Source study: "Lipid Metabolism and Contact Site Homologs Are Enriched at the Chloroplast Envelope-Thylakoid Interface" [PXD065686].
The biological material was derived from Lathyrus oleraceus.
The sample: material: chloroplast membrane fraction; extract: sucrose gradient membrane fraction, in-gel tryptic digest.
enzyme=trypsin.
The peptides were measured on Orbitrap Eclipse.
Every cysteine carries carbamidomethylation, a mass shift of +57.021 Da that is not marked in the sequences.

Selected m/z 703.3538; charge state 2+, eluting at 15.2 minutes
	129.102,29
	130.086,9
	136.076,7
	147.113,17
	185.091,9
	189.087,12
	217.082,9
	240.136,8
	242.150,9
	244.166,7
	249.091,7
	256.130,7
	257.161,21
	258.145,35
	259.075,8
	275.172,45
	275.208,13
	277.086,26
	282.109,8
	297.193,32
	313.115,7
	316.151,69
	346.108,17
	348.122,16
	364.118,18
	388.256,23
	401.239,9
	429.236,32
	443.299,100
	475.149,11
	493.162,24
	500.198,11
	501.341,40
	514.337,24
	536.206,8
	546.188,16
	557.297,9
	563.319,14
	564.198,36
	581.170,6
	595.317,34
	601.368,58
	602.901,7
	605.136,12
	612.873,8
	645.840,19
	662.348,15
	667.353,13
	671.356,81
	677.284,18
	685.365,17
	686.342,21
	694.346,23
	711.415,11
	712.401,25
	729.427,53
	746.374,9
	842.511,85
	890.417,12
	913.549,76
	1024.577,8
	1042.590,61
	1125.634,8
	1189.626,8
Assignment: DTM[Oxidation]EALQSAPAKK
How sure: 99%
PTMs: oxidation on M3
Formula: C58H100N16O22S
Source protein: Protein TIC 100 (KIW84_057159, A0A9D4X3G5)
Precursor neutral mass: 1404.693 Da
Residues the ladder does not order: P10-A11
Fragment annotation:
129.102 y(1)-18
130.086 y(1)-17
147.113 y(1)
189.087 a(2)
217.082 b(2)
240.136 internal-APA
242.150 internal-LQ
249.091 internal-TM[Oxidation]
256.130 internal-SAP
259.075 internal-M[Oxidation]E-18
275.208 y(2)
277.086 internal-M[Oxidation]E
297.193 internal-PAK
346.108 b(3)-18
348.122 internal-M[Oxidation]EA
364.118 b(3)
443.299 y(4)
475.149 b(4)-18
493.162 b(4)
500.198 b(5)-64
514.337 y(5)
536.206 a(5)
546.188 b(5)-18
563.319 y(11)-64^2
564.198 b(5)
595.317 y(11)^2
601.368 y(6)
645.840 y(12)^2
671.356 precursor-64^2
677.284 b(6)
694.346 precursor-18^2
711.415 y(7)-18
712.401 y(7)-17
729.427 y(7)
842.511 y(8)
913.549 y(9)
1024.577 y(10)-18
1042.590 y(10)
1125.634 y(11)-64
1189.626 y(11)